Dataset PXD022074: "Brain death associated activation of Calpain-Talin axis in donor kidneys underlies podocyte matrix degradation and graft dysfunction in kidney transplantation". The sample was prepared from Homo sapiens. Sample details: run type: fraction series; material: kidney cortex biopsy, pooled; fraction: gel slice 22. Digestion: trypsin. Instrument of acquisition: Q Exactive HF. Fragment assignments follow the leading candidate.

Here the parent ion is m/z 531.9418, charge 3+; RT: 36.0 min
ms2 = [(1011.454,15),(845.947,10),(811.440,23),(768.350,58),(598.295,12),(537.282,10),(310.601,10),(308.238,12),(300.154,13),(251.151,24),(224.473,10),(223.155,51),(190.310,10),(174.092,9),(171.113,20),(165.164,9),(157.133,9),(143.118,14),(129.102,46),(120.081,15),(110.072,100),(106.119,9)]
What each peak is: {"768.35": "y(6)", "171.11": "b(2)", "120.08": "imm(F)", "1011.45": "y(8)", "143.12": "a(2)", "300.15": "b(3)", "598.30": "y(10)^2+", "537.28": "y(4)"}
Ranked matches:
* VAEVALDKGC[Propionamide]SQFR: about even
Observed mass: 1592.804 Da